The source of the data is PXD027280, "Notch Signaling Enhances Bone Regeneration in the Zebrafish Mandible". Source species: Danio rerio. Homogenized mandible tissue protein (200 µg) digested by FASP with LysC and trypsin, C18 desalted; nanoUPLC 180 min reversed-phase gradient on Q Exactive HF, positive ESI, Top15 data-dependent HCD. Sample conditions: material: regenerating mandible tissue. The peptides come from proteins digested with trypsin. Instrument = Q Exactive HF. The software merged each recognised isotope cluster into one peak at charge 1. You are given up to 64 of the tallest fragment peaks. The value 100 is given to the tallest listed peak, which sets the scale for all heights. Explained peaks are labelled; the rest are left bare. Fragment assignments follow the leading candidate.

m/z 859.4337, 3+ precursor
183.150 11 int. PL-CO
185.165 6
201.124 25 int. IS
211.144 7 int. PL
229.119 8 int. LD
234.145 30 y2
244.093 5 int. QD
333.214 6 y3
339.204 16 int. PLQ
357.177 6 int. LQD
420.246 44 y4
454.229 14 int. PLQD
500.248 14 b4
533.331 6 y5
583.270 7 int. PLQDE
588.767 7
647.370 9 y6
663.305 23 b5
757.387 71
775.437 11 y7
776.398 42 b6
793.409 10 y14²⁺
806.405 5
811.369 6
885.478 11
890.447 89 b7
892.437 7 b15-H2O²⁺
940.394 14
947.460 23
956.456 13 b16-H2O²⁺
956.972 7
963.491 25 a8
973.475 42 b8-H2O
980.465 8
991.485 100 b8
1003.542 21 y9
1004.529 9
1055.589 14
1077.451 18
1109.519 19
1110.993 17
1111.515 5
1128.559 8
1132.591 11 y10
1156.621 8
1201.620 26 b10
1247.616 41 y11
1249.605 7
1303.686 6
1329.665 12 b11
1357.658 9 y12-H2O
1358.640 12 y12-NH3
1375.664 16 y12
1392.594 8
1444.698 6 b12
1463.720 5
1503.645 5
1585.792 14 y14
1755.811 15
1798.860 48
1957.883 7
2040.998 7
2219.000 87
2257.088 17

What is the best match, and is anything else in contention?
RLDDYLNTPLQDELDQNISVSK
Conf.: 99%

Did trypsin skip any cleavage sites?
Yes, 1: after R1.

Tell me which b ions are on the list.
b4, b5, b6, b7, b8, b10, b11 and b12.

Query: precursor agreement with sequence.
Calculated m/z: 859.4328; error: +1.0 ppm.

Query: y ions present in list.
y2, y3, y4, y5, y6, y7, y9, y10, y11, y12 and y14.